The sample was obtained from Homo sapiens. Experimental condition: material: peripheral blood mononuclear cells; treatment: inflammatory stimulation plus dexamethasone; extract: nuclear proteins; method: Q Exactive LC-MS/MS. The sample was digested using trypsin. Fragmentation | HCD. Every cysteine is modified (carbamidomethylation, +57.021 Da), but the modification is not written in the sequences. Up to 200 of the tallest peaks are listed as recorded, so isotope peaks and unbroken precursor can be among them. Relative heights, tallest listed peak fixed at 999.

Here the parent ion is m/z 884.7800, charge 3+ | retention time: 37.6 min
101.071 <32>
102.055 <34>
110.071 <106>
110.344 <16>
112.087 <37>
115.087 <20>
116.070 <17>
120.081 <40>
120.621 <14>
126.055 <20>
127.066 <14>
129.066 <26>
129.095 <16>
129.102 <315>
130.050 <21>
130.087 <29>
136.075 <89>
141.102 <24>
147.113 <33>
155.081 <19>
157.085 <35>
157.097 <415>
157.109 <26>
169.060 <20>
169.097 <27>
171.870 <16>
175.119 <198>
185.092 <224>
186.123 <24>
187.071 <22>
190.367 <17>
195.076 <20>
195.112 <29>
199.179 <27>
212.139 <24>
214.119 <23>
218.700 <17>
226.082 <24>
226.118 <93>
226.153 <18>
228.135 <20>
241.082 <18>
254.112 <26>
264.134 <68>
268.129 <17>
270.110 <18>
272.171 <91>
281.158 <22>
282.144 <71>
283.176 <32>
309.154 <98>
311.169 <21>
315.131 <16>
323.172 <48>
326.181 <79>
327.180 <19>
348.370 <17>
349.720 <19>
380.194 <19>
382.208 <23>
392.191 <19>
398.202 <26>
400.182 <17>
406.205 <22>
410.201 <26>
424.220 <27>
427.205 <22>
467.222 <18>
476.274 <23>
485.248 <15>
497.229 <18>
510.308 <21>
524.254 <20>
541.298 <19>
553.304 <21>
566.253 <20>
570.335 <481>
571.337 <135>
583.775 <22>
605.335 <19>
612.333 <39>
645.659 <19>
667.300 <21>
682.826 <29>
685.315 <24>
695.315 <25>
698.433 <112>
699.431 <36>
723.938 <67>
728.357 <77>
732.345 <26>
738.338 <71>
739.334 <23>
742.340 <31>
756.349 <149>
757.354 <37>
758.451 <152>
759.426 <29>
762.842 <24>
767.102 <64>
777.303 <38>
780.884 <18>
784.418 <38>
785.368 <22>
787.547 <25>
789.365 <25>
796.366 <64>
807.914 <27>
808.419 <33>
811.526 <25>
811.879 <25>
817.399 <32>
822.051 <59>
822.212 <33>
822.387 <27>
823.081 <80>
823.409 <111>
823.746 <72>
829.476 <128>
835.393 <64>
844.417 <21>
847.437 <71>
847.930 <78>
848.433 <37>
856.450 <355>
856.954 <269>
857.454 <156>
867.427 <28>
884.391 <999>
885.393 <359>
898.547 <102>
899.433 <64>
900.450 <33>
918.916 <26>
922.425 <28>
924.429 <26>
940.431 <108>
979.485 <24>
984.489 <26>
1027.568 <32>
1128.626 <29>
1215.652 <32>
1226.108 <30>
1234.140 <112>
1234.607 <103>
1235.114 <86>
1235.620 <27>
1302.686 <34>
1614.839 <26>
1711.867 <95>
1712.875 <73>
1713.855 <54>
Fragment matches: 175.119 -> y1+ +R, 570.335 -> y5+, 698.433 -> y6+ +K, 349.720 -> y6++, 811.526 -> y7+ +L, 898.547 -> y8+ +S, 1027.568 -> y9+ +E, 1128.626 -> y10+ +T, 1215.652 -> y11+ +S, 1302.686 -> y12+ +S, 1614.839 -> y15+ +PNT, 807.914 -> y15++, 1711.867 -> y16+ +P, 856.450 -> y16++, 1234.140 -> y24++, 823.081 -> y24+++, 185.092 -> b2+ +SP, 282.144 -> b3+ +P, 940.431 -> b10+, 157.109 -> y1-H2O+, 553.304 -> y5-NH3+, 847.437 -> y16-H2O++, 264.134 -> b3-H2O+, 922.425 -> b10-H2O+, 157.097 -> a2+, 141.102 -> internal AP-CO, 169.097 -> internal AP, 195.112 -> internal PP, 226.118 -> internal PQ, 226.153 -> internal KP, 309.154 -> internal PPN, 323.172 -> internal PPQ, 380.194 -> internal APPN, 400.182 -> internal PNTS, 410.201 -> internal PPNT, 424.220 -> internal PPQT, 101.071 -> imm Q, 102.055 -> imm E, 112.087 -> imm R-NH3, 571.337 -> y5+ isotope, 699.431 -> y6+ isotope, 808.419 -> y15++ isotope, 823.409 -> y24+++ isotope, 823.746 -> y24+++ 2nd isotope, 856.954 -> y16++ isotope, 857.454 -> y16++ 2nd isotope, 1712.875 -> y16+ isotope
Match: SPPPQTSSSAPPNTSSTESLKPLANR picked at isotope +1 (prob. 0.90)
PTMs: none
Chemical formula: C111H183N33O42
Backbone bonds with an ion: 13 of 25
Protein: Pyrin and HIN domain-containing protein 1 (PYHIN1, Q6K0P9)
Position in protein: 176-201
Taxon: Homo sapiens
Neutral mass: 2651.318 Da (M+1 peak)